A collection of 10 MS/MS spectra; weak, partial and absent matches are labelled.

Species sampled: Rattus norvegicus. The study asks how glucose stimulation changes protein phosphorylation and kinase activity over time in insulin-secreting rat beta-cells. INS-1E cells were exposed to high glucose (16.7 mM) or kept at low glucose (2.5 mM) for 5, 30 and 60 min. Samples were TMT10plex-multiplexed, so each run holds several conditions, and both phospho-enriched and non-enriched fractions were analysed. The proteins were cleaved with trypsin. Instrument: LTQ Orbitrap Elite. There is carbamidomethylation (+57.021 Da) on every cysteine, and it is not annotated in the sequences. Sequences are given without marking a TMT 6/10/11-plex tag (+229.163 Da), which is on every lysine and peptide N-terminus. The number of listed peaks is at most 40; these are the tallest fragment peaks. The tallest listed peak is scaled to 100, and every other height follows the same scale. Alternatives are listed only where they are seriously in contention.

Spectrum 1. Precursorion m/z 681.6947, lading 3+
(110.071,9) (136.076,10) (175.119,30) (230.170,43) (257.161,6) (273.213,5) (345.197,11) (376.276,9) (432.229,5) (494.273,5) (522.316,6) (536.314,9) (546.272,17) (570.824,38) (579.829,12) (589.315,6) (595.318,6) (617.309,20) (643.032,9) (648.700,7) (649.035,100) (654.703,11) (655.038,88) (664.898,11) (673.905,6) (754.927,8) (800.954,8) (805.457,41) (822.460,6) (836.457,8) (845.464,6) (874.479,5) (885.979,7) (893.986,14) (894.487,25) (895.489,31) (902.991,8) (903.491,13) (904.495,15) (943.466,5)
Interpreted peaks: 175.119 y1 +R, 494.273 y4 +GYV, 595.318 y5 +T, 805.457 y7 +PL, 345.197 b1 +D, 432.229 b2 +S, 546.272 b3 +N, 617.309 b4 +A, 536.314 b6++ +PK, 257.161 y2-NH3, 874.479 y8-H3PO4, 664.898 y10-H3PO4++, 800.954 y13-H3PO4++, 570.824 b7-H3PO4++, 754.927 b11-H3PO4++, 836.457 b12-H3PO4++, 589.315 a4, 649.035 precursor-H3PO4+++, 136.076 immonium Y, 230.170 intact tag
Match: DSNAPKS(+79.97)PLTGYVR
Match confidence: 0.99

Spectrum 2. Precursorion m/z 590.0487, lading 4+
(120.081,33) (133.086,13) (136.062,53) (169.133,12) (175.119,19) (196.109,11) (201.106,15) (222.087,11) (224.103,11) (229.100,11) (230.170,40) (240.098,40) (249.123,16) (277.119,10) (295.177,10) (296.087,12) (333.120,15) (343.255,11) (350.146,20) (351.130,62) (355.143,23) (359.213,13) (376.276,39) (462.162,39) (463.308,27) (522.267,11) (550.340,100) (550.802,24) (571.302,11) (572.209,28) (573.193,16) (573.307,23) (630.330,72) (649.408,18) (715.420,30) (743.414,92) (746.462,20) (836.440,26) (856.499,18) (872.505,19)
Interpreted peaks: 376.276 y1 +K, 463.308 y2 +S, 550.340 y3 +S, 649.408 y4 +V, 746.462 y5 +P, 359.213 b1 +E, 573.307 b3 +VD, 630.330 b4 +G, 743.414 b5 +L, 856.499 b6 +L, 872.505 y7-H3PO4, 550.802 y9-H3PO4++, 715.420 a5, 201.106 PM-CO internal, 229.100 PM internal, 230.170 intact tag
Match: EVDGLLTSDPMGS(+79.97)PVSSK
Match confidence: 0.85
Next best: EVDGLLTS(+79.97)DPMGSPVSSK - 0.10

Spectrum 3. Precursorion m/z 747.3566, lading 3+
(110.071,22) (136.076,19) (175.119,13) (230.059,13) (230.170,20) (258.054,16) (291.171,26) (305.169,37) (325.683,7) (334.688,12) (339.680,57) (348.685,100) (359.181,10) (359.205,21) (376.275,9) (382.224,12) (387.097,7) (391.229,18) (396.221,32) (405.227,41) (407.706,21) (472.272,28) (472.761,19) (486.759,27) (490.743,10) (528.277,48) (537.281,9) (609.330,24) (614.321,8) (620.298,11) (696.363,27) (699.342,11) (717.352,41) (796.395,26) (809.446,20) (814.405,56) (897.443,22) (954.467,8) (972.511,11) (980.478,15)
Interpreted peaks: 175.119 y1 +R, 359.205 y3 +PS, 620.298 y6 +SSS, 717.352 y7 +P, 359.181 y7++, 814.405 y8 +P, 407.706 y8++, 472.272 b2 +NQ, 609.330 b3 +H, 305.169 b3++, 696.363 b4 +S, 348.685 b4++, 809.446 b5 +L, 405.227 b5++, 972.511 b6 +Y, 486.759 b6++, 537.281 b7++ +T, 699.342 y7-H2O, 796.395 y8-H2O, 897.443 y9-H3PO4, 339.680 b4-H2O++, 396.221 b5-H2O++, 528.277 b7-H2O++, 614.321 b9-H2O++, 110.071 immonium H, 136.076 immonium Y, 230.170 intact tag
Match: NQHSLYTATT(+79.97)PPSSSPSR
Match confidence: 0.85
Next best: NQHSLYTAT(+79.97)TPPSSSPSR - 0.10

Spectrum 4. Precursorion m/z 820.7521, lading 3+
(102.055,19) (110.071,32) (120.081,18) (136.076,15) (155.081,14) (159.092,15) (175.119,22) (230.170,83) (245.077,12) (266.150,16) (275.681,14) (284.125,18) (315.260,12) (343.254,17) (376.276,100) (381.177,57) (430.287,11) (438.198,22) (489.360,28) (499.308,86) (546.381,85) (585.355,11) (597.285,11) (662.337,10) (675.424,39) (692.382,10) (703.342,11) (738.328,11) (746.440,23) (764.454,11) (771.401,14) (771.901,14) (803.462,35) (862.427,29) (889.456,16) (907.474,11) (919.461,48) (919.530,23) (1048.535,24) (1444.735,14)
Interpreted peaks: 376.276 y1 +K, 489.360 y2 +L, 546.381 y3 +G, 675.424 y4 +E, 1048.535 y7 +EDE, 1444.735 y11, 771.401 y12++ +P, 343.254 b1 +I, 430.287 b2 +S, 597.285 b3 +S(+79.97), 862.427 b6 +PPA, 499.308 b3-H3PO4, 764.454 b6-H3PO4, 315.260 a1, 155.081 GP internal, 245.077 ED internal, 266.150 PPA internal, 284.125 PAD internal, 381.177 PPAD internal, 102.055 immonium E, 230.170 intact tag, 771.901 y12++ M+1
Match: ISS(+79.97)PPAGPPADLEDEEGLK
Match confidence: 0.98

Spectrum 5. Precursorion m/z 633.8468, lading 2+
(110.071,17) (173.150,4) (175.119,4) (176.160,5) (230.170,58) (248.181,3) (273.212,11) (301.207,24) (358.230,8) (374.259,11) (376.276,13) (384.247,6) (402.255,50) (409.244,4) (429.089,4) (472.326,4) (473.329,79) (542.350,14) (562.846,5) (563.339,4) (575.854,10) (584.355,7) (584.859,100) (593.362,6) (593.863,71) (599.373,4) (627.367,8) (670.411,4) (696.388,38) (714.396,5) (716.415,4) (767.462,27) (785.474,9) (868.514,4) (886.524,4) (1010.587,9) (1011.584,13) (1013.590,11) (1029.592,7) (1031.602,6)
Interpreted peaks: 376.276 y1 +K, 473.329 y2 +P, 301.207 b1 +A, 402.255 b2 +T, 627.367 b4 +PQ, 542.350 y3-H3PO4, 670.411 y4-H3PO4, 767.462 y5-H3PO4, 868.514 y6-H3PO4, 384.247 b2-H2O, 696.388 b5-H3PO4, 273.212 a1, 374.259 a2, 599.373 a4, 584.859 precursor-H3PO4++, 230.170 intact tag
Match: ATPQS(+79.97)PK
Match confidence: 0.99

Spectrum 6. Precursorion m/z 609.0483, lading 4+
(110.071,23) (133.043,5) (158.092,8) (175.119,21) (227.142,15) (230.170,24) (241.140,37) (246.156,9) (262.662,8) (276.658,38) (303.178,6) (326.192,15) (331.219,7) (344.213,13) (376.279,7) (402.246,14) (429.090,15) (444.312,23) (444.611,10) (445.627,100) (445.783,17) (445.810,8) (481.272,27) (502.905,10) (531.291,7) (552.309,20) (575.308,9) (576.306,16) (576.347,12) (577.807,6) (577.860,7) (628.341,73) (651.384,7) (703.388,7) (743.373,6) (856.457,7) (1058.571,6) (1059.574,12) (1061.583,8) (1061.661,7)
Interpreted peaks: 175.119 y1 +R, 303.178 y2 +Q, 402.246 y3 +V, 531.291 y4 +E, 628.341 y5 +P, 743.373 y6 +D, 856.457 y7 +I, 344.213 b1 +N, 481.272 b2 +H, 241.140 b2++, 552.309 b3 +A, 276.658 b3++, 651.384 b4 +V, 326.192 b4++, 502.905 b11+++, 158.092 y1-NH3, 110.071 immonium H, 133.043 immonium C(cam), 230.170 intact tag
Match: NHAVVCQGCHNAIDPEVQR
Match confidence: 0.99

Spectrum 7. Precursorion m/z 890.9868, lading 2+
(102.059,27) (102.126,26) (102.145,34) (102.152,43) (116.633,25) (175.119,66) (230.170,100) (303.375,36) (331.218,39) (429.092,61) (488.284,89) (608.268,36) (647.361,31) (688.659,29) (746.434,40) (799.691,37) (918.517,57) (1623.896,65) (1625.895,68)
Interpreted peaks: 175.119 y1 +R, 488.284 y4 +ELA, 331.218 b1 +T, 647.361 b4 +SQT, 746.434 b5 +V, 918.517 b7 +AT, 230.170 intact tag
Match: TSQTVATFLDELAR
Match confidence: 0.90

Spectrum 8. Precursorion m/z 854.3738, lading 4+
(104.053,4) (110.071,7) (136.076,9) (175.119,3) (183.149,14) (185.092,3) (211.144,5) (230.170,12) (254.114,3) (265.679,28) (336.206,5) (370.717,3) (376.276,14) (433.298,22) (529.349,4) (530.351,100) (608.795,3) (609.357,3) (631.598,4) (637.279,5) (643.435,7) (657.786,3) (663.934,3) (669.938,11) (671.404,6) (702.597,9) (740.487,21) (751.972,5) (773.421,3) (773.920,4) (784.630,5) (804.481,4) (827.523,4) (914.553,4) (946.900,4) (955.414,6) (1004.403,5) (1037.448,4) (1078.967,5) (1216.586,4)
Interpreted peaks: 376.276 y1 +K, 433.298 y2 +G, 530.351 y3 +P, 265.679 y3++, 643.435 y4 +L, 740.487 y5 +P, 827.523 y6 +S, 914.553 y7 +S, 671.404 b4, 336.206 b4++, 657.786 b9++, 702.597 b15+++, 370.717 b5-H3PO4++, 1216.586 b9-H3PO4, 608.795 b9-H3PO4++, 1004.403 b15-H3PO4++, 183.149 PL-CO internal, 185.092 SP internal, 211.144 PL internal, 104.053 immonium M, 110.071 immonium H, 136.076 immonium Y, 230.170 intact tag
Match: GRLDS(+79.97)TEMDHS(+79.97)ENEDYTMSSPLPGK
Match confidence: 0.90
Next best: GRLDST(+79.97)EMDHS(+79.97)ENEDYTMSSPLPGK - 0.05

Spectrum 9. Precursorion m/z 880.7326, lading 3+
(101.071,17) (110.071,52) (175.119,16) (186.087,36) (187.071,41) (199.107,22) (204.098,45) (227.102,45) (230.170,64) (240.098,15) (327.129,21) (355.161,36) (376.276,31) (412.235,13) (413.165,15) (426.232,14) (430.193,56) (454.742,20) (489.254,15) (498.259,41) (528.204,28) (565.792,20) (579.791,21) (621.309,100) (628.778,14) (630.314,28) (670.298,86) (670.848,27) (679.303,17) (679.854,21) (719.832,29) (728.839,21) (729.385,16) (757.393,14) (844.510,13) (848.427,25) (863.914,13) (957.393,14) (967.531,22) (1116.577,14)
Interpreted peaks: 204.098 y2 +QG, 430.193 y4 +PE, 957.393 y9, 628.778 b9++, 679.303 b10++ +T, 728.839 b11++ +V, 186.087 y2-H2O, 187.071 y2-NH3, 413.165 y4-NH3, 426.232 b6-H3PO4++, 454.742 b7-H3PO4++, 498.259 b8-H3PO4++, 579.791 b9-H3PO4++, 630.314 b10-H3PO4++, 670.298 b10-H2O++, 679.854 b11-H3PO4++, 719.832 b11-H2O++, 729.385 b12-H3PO4++, 199.107 PE-CO internal, 227.102 PE internal, 327.129 PND internal, 355.161 PEQ internal, 528.204 PNDNS internal, 101.071 immonium Q, 110.071 immonium H, 230.170 intact tag
Match: QLS(+79.97)SSHGSYTVVQPNDNSPEQG
Match confidence: 0.40
Next best: QLSSS(+79.97)HGSYTVVQPNDNSPEQG - 0.30; QLSS(+79.97)SHGSYTVVQPNDNSPEQG - 0.20

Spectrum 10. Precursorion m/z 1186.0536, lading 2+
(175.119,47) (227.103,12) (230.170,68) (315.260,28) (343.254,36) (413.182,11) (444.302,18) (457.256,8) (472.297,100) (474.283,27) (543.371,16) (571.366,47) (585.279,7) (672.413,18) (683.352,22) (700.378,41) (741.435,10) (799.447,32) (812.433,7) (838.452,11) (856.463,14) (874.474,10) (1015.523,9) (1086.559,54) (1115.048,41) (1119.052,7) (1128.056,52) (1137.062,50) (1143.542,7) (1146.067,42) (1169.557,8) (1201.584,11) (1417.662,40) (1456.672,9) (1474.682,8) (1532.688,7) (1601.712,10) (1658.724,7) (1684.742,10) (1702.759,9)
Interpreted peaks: 175.119 y1 +R, 474.283 y3 +WL, 700.378 y5 +PE, 799.447 y6 +V, 1015.523 y8 +SE, 1086.559 y9 +A, 1201.584 y10 +D, 1417.662 y12 +SE, 1532.688 y13 +D, 343.254 b1 +L, 472.297 b2 +E, 571.366 b3 +V, 672.413 b4 +T, 457.256 y3-NH3, 683.352 y5-NH3, 1601.712 y14-H3PO4, 1702.759 y15-H3PO4, 741.435 b5-H3PO4, 856.463 b6-H3PO4, 1474.682 b12-H3PO4, 315.260 a1, 444.302 a2, 543.371 a3, 1137.062 precursor-H3PO4++, 227.103 PE internal, 413.182 PEW internal, 230.170 intact tag
Match: LEVTS(+79.97)DSEDASEVPEWLR
Match confidence: 0.95